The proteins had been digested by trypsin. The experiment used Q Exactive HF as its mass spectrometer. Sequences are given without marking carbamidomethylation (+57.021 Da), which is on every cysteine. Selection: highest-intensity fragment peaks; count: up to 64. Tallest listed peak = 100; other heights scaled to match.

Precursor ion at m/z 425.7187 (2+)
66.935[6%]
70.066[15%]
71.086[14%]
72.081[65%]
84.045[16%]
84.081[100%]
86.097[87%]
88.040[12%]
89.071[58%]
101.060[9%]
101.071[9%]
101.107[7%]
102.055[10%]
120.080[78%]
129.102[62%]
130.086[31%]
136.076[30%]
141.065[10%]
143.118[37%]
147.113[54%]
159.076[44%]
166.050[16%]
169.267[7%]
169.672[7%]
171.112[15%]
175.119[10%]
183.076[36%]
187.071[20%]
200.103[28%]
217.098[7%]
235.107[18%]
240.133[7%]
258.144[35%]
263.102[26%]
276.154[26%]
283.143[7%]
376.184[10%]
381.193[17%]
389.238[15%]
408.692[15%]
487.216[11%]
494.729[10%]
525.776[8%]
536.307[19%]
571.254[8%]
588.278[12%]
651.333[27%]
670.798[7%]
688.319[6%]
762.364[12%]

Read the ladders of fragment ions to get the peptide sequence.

With m/z 425.7187 and charge 2+, the precursor has a neutral mass of 849.423 Da.

y ions, from the C-terminus, starting at water plus a proton (19.018):
y1 147.113: +128.095 = K
y2 276.154: +129.041 = E
y3 389.238: +113.084 = L/I
y4 536.307: +147.069 = F
y5 651.333: +115.026 = D
Whole peptide (MH+) minus the last y ion: 199.10 = a gap, perhaps A + Q

Result: <199.10>DFLEK, incomplete where a mass is shown. L stands for leucine or isoleucine, which have the same mass.

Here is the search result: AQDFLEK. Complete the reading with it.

- AQ: calculated 199.096, observed 199.10
Its calculated mass is 849.423 Da, and the precursor gives 849.423.

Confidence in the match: very strong
Ions assigned:
| m/z | ion |
|---|---|
| 84.081 | imm. K-NH3 |
| 86.097 | imm. L/I |
| 120.080 | imm. F |
| 129.102 | y1-H2O |
| 147.113 | y1 |
| 183.076 | b2-NH3 |
| 258.144 | y2-H2O |
| 130.086 | y1-NH3 |
| 200.103 | b2 |
| 651.333 | y5 |
| 276.154 | y2 |
| 536.307 | y4 |
| 381.193 | y6-H2O²⁺ |
| 84.045 | imm. E-H2O |
| 389.238 | y3 |
| 88.040 | imm. D |
| 762.364 | y6-NH3 |
| 102.055 | imm. E |
| 376.184 | DFL internal |
| 101.071 | imm. Q |
| 101.107 | imm. K |